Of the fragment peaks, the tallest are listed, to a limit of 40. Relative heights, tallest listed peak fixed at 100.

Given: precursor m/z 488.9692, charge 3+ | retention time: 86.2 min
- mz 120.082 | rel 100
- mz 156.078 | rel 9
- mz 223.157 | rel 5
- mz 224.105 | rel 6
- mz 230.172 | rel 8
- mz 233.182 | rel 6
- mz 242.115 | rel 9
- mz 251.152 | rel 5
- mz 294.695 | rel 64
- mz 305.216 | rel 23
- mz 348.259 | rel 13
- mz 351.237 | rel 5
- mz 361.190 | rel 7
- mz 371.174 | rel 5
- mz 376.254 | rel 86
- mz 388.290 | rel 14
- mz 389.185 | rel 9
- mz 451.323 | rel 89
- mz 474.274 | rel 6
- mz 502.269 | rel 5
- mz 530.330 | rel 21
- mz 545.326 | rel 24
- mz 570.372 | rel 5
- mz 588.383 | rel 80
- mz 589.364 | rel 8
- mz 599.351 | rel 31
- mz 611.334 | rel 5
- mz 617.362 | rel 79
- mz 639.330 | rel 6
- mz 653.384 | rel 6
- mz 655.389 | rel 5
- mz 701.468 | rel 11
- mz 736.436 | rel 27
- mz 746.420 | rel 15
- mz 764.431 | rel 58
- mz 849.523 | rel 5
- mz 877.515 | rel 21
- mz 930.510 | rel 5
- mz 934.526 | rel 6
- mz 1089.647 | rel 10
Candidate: (tmtpro)-APGSFLHK(tmtpro) (high)
Modified residues: a TMTpro tag on the N-terminus and a TMTpro tag on K8
Chemical formula: C56[13C]14H111N13[15N]4O16
Calculated mass: 1463.8746 Da
Error: +7.6 ppm
Matched intensity: 91%
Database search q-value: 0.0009
Species: Mus musculus
Neutral mass: 1463.886 Da
Annotation: imm. F = 120.082; internal LH-CO = 223.157; internal PGS-H2O = 224.105; internal PGS = 242.115; internal LH = 251.152; y2++ = 294.695; tag ion = 305.216; a1 = 348.259; y3++ = 351.237; b1 = 376.254; internal PGSF = 389.185; y1 = 451.323; internal PGSFL = 502.269; b3 = 530.330; y7++ = 545.326; y2-H2O = 570.372; y2 = 588.383; a4 = 589.364; b4-H2O = 599.351; b4 = 617.362; internal PGSFLH = 639.330; y3 = 701.468; a5 = 736.436; b5-H2O = 746.420; b5 = 764.431; a6 = 849.523; b6 = 877.515; y7 = 1089.647

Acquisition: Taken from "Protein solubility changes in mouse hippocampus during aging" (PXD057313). Sample organism: Mus musculus. Experimental condition: run type: fraction series; material: hippocampus; fraction: 14. The protease here was trypsin. Note that the data were acquired on Orbitrap Exploris 480 with HCD fragmentation.